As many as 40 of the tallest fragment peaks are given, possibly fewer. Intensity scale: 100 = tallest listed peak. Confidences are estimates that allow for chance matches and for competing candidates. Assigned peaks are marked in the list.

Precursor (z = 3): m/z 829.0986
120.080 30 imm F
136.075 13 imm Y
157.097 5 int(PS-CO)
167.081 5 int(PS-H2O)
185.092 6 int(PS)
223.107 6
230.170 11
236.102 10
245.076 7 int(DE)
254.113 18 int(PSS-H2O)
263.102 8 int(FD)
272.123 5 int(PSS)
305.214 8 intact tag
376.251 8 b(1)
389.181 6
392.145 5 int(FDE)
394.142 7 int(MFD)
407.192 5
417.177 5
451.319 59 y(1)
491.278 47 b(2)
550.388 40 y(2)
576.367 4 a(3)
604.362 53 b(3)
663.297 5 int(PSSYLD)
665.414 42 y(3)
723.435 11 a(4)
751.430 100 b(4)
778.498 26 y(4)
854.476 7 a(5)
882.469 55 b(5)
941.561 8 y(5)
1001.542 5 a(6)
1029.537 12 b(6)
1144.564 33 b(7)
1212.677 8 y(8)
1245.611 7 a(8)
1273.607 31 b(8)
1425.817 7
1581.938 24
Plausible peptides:
#1 [TMTpro]-ADIFMFDEPSSYLDVK[TMTpro] (near certain)
Modified residues: a TMTpro tag on the N-terminus and a TMTpro tag on K16
Elemental formula: C102[13C]14H175N19[15N]4O34S
Monoisotopic mass: 2484.2744 Da
Matched intensity: 90%
Backbone bonds with an ion: 13 of 15
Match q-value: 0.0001
Protein match: ATP-binding cassette sub-family E member 1 (Abce1, P61222)
Species: Mus musculus
Order taken from the database: P9-S11

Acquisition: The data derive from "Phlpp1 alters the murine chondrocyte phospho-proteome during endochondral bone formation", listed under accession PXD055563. Species sampled: Mus musculus. The proteins were cleaved with trypsin. Data acquired on Orbitrap Fusion Lumos.